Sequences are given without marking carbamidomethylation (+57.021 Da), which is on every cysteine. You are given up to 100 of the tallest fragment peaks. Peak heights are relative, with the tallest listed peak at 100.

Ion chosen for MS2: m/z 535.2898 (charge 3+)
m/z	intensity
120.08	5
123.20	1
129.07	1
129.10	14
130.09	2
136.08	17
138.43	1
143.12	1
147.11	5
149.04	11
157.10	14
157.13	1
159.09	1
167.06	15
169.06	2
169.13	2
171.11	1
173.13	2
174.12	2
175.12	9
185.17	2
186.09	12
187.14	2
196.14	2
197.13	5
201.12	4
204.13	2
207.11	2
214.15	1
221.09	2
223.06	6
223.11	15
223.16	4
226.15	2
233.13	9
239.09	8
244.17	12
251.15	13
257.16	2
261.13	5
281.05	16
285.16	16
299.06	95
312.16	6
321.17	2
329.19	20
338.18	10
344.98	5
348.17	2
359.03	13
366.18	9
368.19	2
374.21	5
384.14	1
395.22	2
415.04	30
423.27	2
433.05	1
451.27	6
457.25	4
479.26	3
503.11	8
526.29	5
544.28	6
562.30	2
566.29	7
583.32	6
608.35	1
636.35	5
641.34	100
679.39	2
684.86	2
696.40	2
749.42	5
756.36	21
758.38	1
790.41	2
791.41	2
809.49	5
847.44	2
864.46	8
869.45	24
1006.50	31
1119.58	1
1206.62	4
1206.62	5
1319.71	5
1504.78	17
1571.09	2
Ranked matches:
- VGQISLHLDPSQPGR (prob. 0.99)
Modifications: none; Formula: C69H114N22O22; Error: -0.1 ppm
Assigned peaks:
a2: 129.10
b2: 157.10
y1: 175.12
a3: 257.16
b3: 285.16
y3-NH3: 312.16
y6²⁺: 321.17
y3: 329.19
internal SLH: 338.18
internal HLD: 366.18
internal ISLH: 451.27
y4: 457.25
internal LHLD: 479.26
y5: 544.28
y6: 641.34
y7: 756.36
y8: 869.45
y9: 1006.50
y11: 1206.62
y12: 1319.71
y14: 1504.78

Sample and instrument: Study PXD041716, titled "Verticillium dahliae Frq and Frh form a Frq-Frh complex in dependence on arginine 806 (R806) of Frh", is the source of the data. This one is from Verticillium dahliae JR2. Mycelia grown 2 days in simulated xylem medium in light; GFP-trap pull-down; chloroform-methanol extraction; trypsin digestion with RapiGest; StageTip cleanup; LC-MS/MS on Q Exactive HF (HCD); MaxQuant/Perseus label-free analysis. Sample conditions: strain: JR2; material: mycelium; medium: simulated xylem medium; time: 2 days; extract: GFP pull-down eluate. Proteins were subjected to digestion with trypsin. MS/MS acquired on Q Exactive HF. Charge deconvolution was applied to those fragments whose charge was readable.